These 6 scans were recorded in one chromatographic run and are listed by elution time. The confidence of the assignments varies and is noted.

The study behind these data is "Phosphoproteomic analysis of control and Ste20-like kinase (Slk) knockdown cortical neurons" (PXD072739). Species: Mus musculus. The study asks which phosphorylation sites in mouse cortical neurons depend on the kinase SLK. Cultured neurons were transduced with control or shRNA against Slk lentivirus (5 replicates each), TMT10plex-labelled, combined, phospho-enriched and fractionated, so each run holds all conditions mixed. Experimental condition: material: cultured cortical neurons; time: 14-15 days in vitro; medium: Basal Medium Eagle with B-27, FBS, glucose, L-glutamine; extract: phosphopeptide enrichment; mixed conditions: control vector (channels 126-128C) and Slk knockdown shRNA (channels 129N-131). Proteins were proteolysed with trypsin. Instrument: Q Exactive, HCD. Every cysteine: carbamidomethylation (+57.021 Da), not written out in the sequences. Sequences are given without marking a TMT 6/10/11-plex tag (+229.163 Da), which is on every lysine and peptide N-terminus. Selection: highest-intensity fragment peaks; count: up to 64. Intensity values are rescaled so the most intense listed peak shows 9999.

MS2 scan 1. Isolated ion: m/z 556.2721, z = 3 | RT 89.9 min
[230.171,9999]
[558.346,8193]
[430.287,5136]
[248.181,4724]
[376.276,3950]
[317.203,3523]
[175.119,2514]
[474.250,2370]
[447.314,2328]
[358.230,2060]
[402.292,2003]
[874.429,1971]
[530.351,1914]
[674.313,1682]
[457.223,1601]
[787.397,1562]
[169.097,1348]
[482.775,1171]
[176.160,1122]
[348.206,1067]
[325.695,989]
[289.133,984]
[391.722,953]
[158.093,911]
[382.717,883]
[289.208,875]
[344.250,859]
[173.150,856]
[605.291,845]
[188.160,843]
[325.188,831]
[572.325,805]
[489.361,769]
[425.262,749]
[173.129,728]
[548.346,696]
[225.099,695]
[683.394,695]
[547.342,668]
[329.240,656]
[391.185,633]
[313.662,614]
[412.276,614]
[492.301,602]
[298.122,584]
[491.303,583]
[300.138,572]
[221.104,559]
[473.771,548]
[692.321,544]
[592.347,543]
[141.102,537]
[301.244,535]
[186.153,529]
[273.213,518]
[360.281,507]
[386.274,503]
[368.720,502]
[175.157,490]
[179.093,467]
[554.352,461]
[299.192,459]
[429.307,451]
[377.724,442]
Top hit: SIQHSIS[Phospho]MPAMR [strong, 85%]; alternatively SIQHS[Phospho]ISMPAMR [very weak, 10%]
Elemental formula: C64[13C]4H117N19[15N]O22PS2
Fragment ions (first sequence):
[230.171,9999] whole tag
[558.346,8193] b3
[430.287,5136] b2
[248.181,4724] unassigned
[376.276,3950] unassigned
[317.203,3523] b1
[175.119,2514] y1
[474.250,2370] y4
[447.314,2328] unassigned
[358.230,2060] unassigned
[402.292,2003] a2
[874.429,1971] y8-H3PO4
[530.351,1914] a3
[674.313,1682] y6-H3PO4
[457.223,1601] y4-NH3
[787.397,1562] y7-H3PO4
[169.097,1348] int PA
[482.775,1171] b7-H3PO4 2+
[176.160,1122] unassigned
[348.206,1067] b4 2+
[325.695,989] unassigned
[289.133,984] y2-NH3
[391.722,953] b5 2+
[158.093,911] y1-NH3
[382.717,883] b5-H2O 2+
[289.208,875] a1
[344.250,859] unassigned
[173.150,856] unassigned
[605.291,845] y5
[188.160,843] unassigned
[325.188,831] unassigned
[572.325,805] unassigned
[489.361,769] unassigned
[425.262,749] unassigned
[173.129,728] unassigned
[548.346,696] unassigned
[225.099,695] int HS
[683.394,695] unassigned
[547.342,668] unassigned
[329.240,656] unassigned
[391.185,633] unassigned
[313.662,614] unassigned
[412.276,614] b2-H2O
[492.301,602] unassigned
[298.122,584] unassigned
[491.303,583] unassigned
[300.138,572] int MPA
[221.104,559] unassigned
[473.771,548] unassigned
[692.321,544] unassigned
[592.347,543] unassigned
[141.102,537] int PA-CO
[301.244,535] unassigned
[186.153,529] unassigned
[273.213,518] unassigned
[360.281,507] unassigned
[386.274,503] unassigned
[368.720,502] unassigned
[175.157,490] unassigned
[179.093,467] unassigned
[554.352,461] unassigned
[299.192,459] unassigned
[429.307,451] unassigned
[377.724,442] unassigned

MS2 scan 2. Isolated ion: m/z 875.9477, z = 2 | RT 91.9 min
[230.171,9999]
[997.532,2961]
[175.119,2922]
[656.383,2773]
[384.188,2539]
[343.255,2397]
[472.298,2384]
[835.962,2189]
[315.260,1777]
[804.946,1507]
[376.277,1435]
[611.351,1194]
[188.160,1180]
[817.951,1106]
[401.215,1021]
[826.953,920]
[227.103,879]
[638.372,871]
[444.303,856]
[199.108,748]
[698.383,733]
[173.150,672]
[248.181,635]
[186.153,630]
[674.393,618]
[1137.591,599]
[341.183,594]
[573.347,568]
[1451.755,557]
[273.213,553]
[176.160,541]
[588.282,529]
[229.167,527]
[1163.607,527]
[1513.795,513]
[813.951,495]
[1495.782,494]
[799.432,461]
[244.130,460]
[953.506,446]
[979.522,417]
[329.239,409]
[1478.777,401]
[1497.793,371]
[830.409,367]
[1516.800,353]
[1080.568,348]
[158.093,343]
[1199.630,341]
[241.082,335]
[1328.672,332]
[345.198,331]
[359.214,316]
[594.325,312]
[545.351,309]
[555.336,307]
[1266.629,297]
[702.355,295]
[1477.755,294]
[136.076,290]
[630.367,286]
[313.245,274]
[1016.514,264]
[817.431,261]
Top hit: LETT[Phospho]PTTSPLPER [strong, 90%]; alternatively LETTPT[Phospho]TSPLPER [very weak, 10%]
Elemental formula: C70[13C]4H125N17[15N]O28P
Fragment ions (first sequence):
[230.171,9999] whole tag
[997.532,2961] y9
[175.119,2922] y1
[656.383,2773] b4-H3PO4
[384.188,2539] y3-NH3
[343.255,2397] b1
[472.298,2384] b2
[835.962,2189] unassigned
[315.260,1777] a1
[804.946,1507] unassigned
[376.277,1435] unassigned
[611.351,1194] y5
[188.160,1180] unassigned
[817.951,1106] unassigned
[401.215,1021] y3
[826.953,920] p-H3PO4 2+
[227.103,879] int PE
[638.372,871] unassigned
[444.303,856] a2
[199.108,748] int PT
[698.383,733] y6
[173.150,672] unassigned
[248.181,635] unassigned
[186.153,630] unassigned
[674.393,618] unassigned
[1137.591,599] unassigned
[341.183,594] y6-NH3 2+
[573.347,568] b3
[1451.755,557] unassigned
[273.213,553] unassigned
[176.160,541] unassigned
[588.282,529] unassigned
[229.167,527] unassigned
[1163.607,527] unassigned
[1513.795,513] unassigned
[813.951,495] unassigned
[1495.782,494] unassigned
[799.432,461] y7
[244.130,460] unassigned
[953.506,446] unassigned
[979.522,417] y9-H2O
[329.239,409] unassigned
[1478.777,401] unassigned
[1497.793,371] unassigned
[830.409,367] unassigned
[1516.800,353] unassigned
[1080.568,348] y10-H3PO4
[158.093,343] y1-NH3
[1199.630,341] unassigned
[241.082,335] unassigned
[1328.672,332] unassigned
[345.198,331] unassigned
[359.214,316] unassigned
[594.325,312] y5-NH3
[545.351,309] a3
[555.336,307] b3-H2O
[1266.629,297] unassigned
[702.355,295] unassigned
[1477.755,294] unassigned
[136.076,290] unassigned
[630.367,286] unassigned
[313.245,274] unassigned
[1016.514,264] unassigned
[817.431,261] unassigned

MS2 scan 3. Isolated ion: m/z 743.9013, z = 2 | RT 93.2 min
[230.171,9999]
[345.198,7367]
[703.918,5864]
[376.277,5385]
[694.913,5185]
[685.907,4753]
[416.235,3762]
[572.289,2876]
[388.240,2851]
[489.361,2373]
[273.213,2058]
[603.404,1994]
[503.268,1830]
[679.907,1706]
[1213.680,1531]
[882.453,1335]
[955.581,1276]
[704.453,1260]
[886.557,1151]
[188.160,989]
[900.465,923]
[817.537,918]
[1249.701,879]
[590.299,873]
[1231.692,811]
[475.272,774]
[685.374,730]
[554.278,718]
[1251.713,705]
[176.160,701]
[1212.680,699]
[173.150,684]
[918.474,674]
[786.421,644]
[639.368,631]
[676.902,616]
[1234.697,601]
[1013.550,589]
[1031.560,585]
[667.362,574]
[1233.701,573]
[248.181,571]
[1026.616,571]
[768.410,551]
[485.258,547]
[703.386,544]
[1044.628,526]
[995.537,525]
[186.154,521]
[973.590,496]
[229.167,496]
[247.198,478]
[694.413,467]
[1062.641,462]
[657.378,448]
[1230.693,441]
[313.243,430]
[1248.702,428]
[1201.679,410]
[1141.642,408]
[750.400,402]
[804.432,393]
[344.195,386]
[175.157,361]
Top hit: DASS[Phospho]LTNLK [strong, 85%]; alternatively DASSLT[Phospho]NLK [very weak, 15%]
Elemental formula: C55[13C]8H110N13[15N]2O23P; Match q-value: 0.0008
Fragment ions (first sequence):
[230.171,9999] whole tag
[345.198,7367] b1
[703.918,5864] unassigned
[376.277,5385] y1
[694.913,5185] p-H3PO4 2+
[685.907,4753] unassigned
[416.235,3762] b2
[572.289,2876] b4-H3PO4
[388.240,2851] a2
[489.361,2373] y2
[273.213,2058] unassigned
[603.404,1994] y3
[503.268,1830] b3
[679.907,1706] unassigned
[1213.680,1531] unassigned
[882.453,1335] unassigned
[955.581,1276] unassigned
[704.453,1260] y4
[886.557,1151] y6-H3PO4
[188.160,989] unassigned
[900.465,923] b7-H3PO4
[817.537,918] y5
[1249.701,879] unassigned
[590.299,873] unassigned
[1231.692,811] unassigned
[475.272,774] a3
[685.374,730] b5-H3PO4
[554.278,718] unassigned
[1251.713,705] unassigned
[176.160,701] unassigned
[1212.680,699] unassigned
[173.150,684] unassigned
[918.474,674] unassigned
[786.421,644] b6-H3PO4
[639.368,631] unassigned
[676.902,616] unassigned
[1234.697,601] unassigned
[1013.550,589] b8-H3PO4
[1031.560,585] unassigned
[667.362,574] unassigned
[1233.701,573] unassigned
[248.181,571] unassigned
[1026.616,571] unassigned
[768.410,551] unassigned
[485.258,547] b3-H2O
[703.386,544] unassigned
[1044.628,526] y8-H3PO4
[995.537,525] unassigned
[186.154,521] unassigned
[973.590,496] y7-H3PO4
[229.167,496] unassigned
[247.198,478] unassigned
[694.413,467] unassigned
[1062.641,462] unassigned
[657.378,448] unassigned
[1230.693,441] unassigned
[313.243,430] unassigned
[1248.702,428] unassigned
[1201.679,410] unassigned
[1141.642,408] unassigned
[750.400,402] unassigned
[804.432,393] unassigned
[344.195,386] unassigned
[175.157,361] unassigned

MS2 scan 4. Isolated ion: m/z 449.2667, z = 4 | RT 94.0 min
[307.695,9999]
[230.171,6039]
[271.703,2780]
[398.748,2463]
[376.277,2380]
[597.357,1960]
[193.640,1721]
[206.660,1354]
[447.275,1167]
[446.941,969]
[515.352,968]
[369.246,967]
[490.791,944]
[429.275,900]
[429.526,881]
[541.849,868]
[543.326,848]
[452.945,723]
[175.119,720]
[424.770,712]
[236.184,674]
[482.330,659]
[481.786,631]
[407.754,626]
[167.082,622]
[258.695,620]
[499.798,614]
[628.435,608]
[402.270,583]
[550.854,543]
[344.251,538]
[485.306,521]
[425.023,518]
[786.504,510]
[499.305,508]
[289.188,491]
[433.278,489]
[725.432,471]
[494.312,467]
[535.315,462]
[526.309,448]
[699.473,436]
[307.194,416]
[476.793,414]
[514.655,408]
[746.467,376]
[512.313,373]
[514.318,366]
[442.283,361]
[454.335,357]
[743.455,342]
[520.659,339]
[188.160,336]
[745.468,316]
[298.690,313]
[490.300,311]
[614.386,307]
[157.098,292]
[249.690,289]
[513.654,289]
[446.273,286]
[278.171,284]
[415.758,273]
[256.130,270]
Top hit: RIDIS[Phospho]PSALRK [very strong, 99%]
Elemental formula: C70[13C]8H139N20[15N]2O23P
Fragment ions:
[307.695,9999] b3 2+
[230.171,6039] whole tag
[271.703,2780] unassigned
[398.748,2463] b5-H3PO4 2+
[376.277,2380] y1
[597.357,1960] b3-NH3
[193.640,1721] b1 2+
[206.660,1354] unassigned
[447.275,1167] b6-H3PO4 2+
[446.941,969] unassigned
[515.352,968] y2-NH3
[369.246,967] unassigned
[490.791,944] b7-H3PO4 2+
[429.275,900] unassigned
[429.526,881] unassigned
[541.849,868] y8-H3PO4 2+
[543.326,848] unassigned
[452.945,723] unassigned
[175.119,720] unassigned
[424.770,712] p-H3PO4 4+
[236.184,674] unassigned
[482.330,659] b2-NH3
[481.786,631] unassigned
[407.754,626] unassigned
[167.082,622] unassigned
[258.695,620] unassigned
[499.798,614] unassigned
[628.435,608] y3-NH3
[402.270,583] y5 2+
[550.854,543] unassigned
[344.251,538] unassigned
[485.306,521] y7-H3PO4 2+
[425.023,518] p-H3PO4 4+ isotope
[786.504,510] y5-NH3
[499.305,508] unassigned
[289.188,491] unassigned
[433.278,489] unassigned
[725.432,471] unassigned
[494.312,467] unassigned
[535.315,462] unassigned
[526.309,448] b8-H3PO4 2+
[699.473,436] y4-NH3
[307.194,416] unassigned
[476.793,414] unassigned
[514.655,408] unassigned
[746.467,376] unassigned
[512.313,373] unassigned
[514.318,366] unassigned
[442.283,361] y6-NH3 2+
[454.335,357] unassigned
[743.455,342] unassigned
[520.659,339] unassigned
[188.160,336] unassigned
[745.468,316] unassigned
[298.690,313] b3-H2O 2+
[490.300,311] unassigned
[614.386,307] b3
[157.098,292] unassigned
[249.690,289] unassigned
[513.654,289] unassigned
[446.273,286] unassigned
[278.171,284] unassigned
[415.758,273] unassigned
[256.130,270] int PSA

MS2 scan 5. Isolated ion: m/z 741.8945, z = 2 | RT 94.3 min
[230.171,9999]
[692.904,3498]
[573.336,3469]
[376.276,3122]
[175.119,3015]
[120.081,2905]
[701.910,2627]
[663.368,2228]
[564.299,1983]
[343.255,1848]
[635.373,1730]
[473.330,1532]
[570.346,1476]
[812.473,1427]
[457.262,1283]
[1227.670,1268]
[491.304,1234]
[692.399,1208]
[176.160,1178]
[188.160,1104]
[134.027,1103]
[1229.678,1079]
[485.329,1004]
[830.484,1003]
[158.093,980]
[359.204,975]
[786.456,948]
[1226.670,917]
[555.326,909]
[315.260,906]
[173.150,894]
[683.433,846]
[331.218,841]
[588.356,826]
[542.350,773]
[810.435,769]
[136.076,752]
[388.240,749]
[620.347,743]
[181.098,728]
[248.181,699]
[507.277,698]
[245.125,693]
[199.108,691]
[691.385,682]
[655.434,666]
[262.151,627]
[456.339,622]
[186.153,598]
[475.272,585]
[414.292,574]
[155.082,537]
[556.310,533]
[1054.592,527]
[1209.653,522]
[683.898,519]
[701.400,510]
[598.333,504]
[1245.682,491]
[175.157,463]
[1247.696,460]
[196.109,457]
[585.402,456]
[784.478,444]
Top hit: TGS[Phospho]LIEPTISR [very strong, 98%]
Elemental formula: C58[13C]4H109N15[15N]O23P
Fragment ions:
[230.171,9999] whole tag
[692.904,3498] p-H3PO4 2+
[573.336,3469] y5
[376.276,3122] unassigned
[175.119,3015] y1
[120.081,2905] unassigned
[701.910,2627] unassigned
[663.368,2228] unassigned
[564.299,1983] unassigned
[343.255,1848] unassigned
[635.373,1730] unassigned
[473.330,1532] unassigned
[570.346,1476] b4-H3PO4
[812.473,1427] b6-H3PO4
[457.262,1283] b3-H3PO4
[1227.670,1268] unassigned
[491.304,1234] unassigned
[692.399,1208] unassigned
[176.160,1178] unassigned
[188.160,1104] unassigned
[134.027,1103] unassigned
[1229.678,1079] unassigned
[485.329,1004] unassigned
[830.484,1003] unassigned
[158.093,980] y1-NH3
[359.204,975] unassigned
[786.456,948] unassigned
[1226.670,917] unassigned
[555.326,909] y5-H2O
[315.260,906] unassigned
[173.150,894] unassigned
[683.433,846] b5-H3PO4
[331.218,841] b1
[588.356,826] unassigned
[542.350,773] unassigned
[810.435,769] unassigned
[136.076,752] unassigned
[388.240,749] b2
[620.347,743] unassigned
[181.098,728] unassigned
[248.181,699] unassigned
[507.277,698] unassigned
[245.125,693] y2-NH3
[199.108,691] unassigned
[691.385,682] unassigned
[655.434,666] unassigned
[262.151,627] y2
[456.339,622] unassigned
[186.153,598] unassigned
[475.272,585] unassigned
[414.292,574] unassigned
[155.082,537] unassigned
[556.310,533] y5-NH3
[1054.592,527] y10-H3PO4
[1209.653,522] unassigned
[683.898,519] unassigned
[701.400,510] unassigned
[598.333,504] unassigned
[1245.682,491] unassigned
[175.157,463] unassigned
[1247.696,460] unassigned
[196.109,457] unassigned
[585.402,456] unassigned
[784.478,444] unassigned

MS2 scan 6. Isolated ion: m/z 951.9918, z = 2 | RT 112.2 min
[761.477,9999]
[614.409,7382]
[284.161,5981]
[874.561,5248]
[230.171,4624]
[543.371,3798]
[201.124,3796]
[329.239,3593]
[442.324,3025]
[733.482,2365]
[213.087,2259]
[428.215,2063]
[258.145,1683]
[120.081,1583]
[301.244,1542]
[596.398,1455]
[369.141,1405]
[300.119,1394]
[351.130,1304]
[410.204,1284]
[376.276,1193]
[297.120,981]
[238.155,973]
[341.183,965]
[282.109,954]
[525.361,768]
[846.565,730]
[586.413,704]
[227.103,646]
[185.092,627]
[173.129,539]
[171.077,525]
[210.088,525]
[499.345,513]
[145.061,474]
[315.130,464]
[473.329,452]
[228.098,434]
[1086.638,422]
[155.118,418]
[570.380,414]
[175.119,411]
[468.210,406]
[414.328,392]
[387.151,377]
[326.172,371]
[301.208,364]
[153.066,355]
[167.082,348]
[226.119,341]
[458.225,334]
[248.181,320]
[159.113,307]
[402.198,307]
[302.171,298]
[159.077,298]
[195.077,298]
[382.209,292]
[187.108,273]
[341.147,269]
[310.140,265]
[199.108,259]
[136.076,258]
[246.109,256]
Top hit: VLTAFLPDSSVSGTS[Phospho]L [moderate, 65%]; alternatively VLTAFLPDSS[Phospho]VSGTSL [very weak, 10%]; alternatively VLTAFLPDSSVS[Phospho]GTSL [very weak, 10%]; alternatively VLTAFLPDS[Phospho]SVSGTSL [very weak, 5%]
Fragment ions (first sequence):
[761.477,9999] b5
[614.409,7382] b4
[284.161,5981] unassigned
[874.561,5248] b6
[230.171,4624] whole tag
[543.371,3798] b3
[201.124,3796] y2-H3PO4
[329.239,3593] b1
[442.324,3025] b2
[733.482,2365] a5
[213.087,2259] int PD
[428.215,2063] unassigned
[258.145,1683] unassigned
[120.081,1583] F immonium
[301.244,1542] a1
[596.398,1455] b4-H2O
[369.141,1405] unassigned
[300.119,1394] int PDS
[351.130,1304] unassigned
[410.204,1284] unassigned
[376.276,1193] unassigned
[297.120,981] unassigned
[238.155,973] unassigned
[341.183,965] unassigned
[282.109,954] int PDS-H2O
[525.361,768] b3-H2O
[846.565,730] a6
[586.413,704] a4
[227.103,646] unassigned
[185.092,627] int PD-CO
[173.129,539] unassigned
[171.077,525] unassigned
[210.088,525] unassigned
[499.345,513] unassigned
[145.061,474] int SG
[315.130,464] unassigned
[473.329,452] unassigned
[228.098,434] int SGT-H2O
[1086.638,422] b8
[155.118,418] unassigned
[570.380,414] unassigned
[175.119,411] unassigned
[468.210,406] unassigned
[414.328,392] a2
[387.151,377] int PDSS
[326.172,371] int LPD
[301.208,364] unassigned
[153.066,355] unassigned
[167.082,348] unassigned
[226.119,341] unassigned
[458.225,334] unassigned
[248.181,320] unassigned
[159.113,307] int SV-CO
[402.198,307] unassigned
[302.171,298] y3-H3PO4
[159.077,298] int GT
[195.077,298] unassigned
[382.209,292] unassigned
[187.108,273] int SV
[341.147,269] unassigned
[310.140,265] unassigned
[199.108,259] unassigned
[136.076,258] unassigned
[246.109,256] int SGT